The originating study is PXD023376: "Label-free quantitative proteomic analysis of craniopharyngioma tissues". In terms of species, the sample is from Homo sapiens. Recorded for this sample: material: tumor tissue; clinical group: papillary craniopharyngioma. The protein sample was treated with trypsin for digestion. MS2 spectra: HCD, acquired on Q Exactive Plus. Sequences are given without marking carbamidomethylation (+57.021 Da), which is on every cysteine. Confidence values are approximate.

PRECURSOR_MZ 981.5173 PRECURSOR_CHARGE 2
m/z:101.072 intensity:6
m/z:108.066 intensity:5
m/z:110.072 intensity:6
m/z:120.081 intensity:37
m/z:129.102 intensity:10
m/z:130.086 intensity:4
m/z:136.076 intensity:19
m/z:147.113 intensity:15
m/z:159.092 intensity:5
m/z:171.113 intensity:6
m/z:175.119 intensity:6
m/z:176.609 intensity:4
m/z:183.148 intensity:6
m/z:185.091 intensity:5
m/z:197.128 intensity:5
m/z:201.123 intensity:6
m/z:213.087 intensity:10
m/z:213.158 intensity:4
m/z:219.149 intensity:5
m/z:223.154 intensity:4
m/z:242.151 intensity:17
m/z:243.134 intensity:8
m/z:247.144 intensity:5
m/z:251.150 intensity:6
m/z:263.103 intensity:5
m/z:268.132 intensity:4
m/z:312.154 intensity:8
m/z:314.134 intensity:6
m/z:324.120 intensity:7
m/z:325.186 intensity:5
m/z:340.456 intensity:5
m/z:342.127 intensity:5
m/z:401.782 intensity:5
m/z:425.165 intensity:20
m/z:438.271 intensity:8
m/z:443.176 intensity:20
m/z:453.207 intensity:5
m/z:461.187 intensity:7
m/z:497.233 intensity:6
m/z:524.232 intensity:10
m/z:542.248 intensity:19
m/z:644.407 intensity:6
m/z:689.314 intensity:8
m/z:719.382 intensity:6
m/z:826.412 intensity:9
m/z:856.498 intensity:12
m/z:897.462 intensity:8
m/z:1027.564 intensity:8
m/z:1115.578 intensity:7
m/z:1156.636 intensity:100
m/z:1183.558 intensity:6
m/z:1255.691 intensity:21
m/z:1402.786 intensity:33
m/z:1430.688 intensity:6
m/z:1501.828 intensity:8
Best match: ETETVFVPVIQAGMEALK
Match confidence: 90%
Formula: C88H144N20O28S; Mass error: +1.1 ppm; Explained intensity: 62%; Bond coverage: 7 of 17; Source protein: Protein transport protein Sec24C (SEC24C, P53992); Organism: Homo sapiens; Precursor neutral mass: 1961.020 Da
Peak assignments: 147.113 is y1, 719.382 is y7, 1156.636 is y11, 1255.691 is y12, 1402.786 is y13, 1501.828 is y14, 461.187 is b4, 1115.578 is b10, 129.102 is y1-H2O, 130.086 is y1-NH3, 213.087 is b2-H2O, 342.127 is b3-H2O, 443.176 is b4-H2O, 542.248 is b5-H2O, 689.314 is b6-H2O, 197.128 is int(VP), 201.123 is int(TV), 213.158 is int(VI), 219.149 is int(VF-CO), 242.151 is int(IQ), 247.144 is int(VF), 438.271 is int(PVIQ), 101.072 is immonium Q, 120.081 is immonium F